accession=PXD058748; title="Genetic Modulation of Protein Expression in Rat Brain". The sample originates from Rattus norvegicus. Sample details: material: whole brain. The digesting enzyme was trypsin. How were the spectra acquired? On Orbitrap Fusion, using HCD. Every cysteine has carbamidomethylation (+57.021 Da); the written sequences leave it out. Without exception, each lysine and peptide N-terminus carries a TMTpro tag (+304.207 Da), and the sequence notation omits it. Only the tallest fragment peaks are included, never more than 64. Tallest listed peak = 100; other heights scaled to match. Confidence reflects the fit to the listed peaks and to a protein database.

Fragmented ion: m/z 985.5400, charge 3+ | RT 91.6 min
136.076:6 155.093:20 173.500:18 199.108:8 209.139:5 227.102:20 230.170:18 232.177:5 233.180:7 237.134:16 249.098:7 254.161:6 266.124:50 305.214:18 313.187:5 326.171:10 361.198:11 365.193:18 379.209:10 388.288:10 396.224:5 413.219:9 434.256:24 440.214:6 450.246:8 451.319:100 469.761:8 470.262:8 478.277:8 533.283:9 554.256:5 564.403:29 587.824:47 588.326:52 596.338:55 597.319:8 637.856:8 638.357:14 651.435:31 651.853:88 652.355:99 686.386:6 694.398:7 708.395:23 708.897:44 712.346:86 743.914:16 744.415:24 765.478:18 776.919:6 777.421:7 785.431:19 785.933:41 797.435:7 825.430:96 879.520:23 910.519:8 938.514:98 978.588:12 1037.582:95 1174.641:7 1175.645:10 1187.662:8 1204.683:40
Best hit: EYDLIVHQLATYPEVNNSIK
Posterior probability: 99%
PTMs: only the fixed ones; Chemical formula: C122[13C]14H214N28[15N]4O40; Theoretical neutral mass: 2953.6046 Da; Explained intensity: 79%; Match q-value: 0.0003; Neutral mass: 2953.598 Da
Fragment ions:
* 451.319 = y1
* 652.355 = b8^2+ isotope
* 938.514 = b5
* 825.430 = b4
* 1037.582 = b6
* 651.853 = b8^2+
* 712.346 = b3
* 588.326 = b7^2+ isotope
* 266.124 = int HQ
* 587.824 = b7^2+
* 1204.683 = y8
* 651.435 = y3
* 564.403 = y2
* 434.256 = b1
* 744.415 = b10^2+ isotope
* 879.520 = y5
* 708.395 = b9^2+
* 227.102 = int PE
* 785.431 = b11-H2O^2+
* 765.478 = y4
* 365.193 = int VHQ
* 305.214 = cleaved tag
* 743.914 = b10^2+
* 237.134 = int VH
* 978.588 = y6
* 379.209 = int HQL
* 326.171 = int PEV
* 1175.645 = b7 isotope
* 478.277 = int IVHQ
* 910.519 = a5
* 1187.662 = y8-NH3
* 199.108 = int PE-CO
* 450.246 = int HQLA
* 597.319 = b2
* 1174.641 = b7
* 797.435 = a4
* 440.214 = int PEVN
* 136.076 = imm. Y
* 313.187 = int QLA
* 554.256 = int PEVNN
* 209.139 = int VH-CO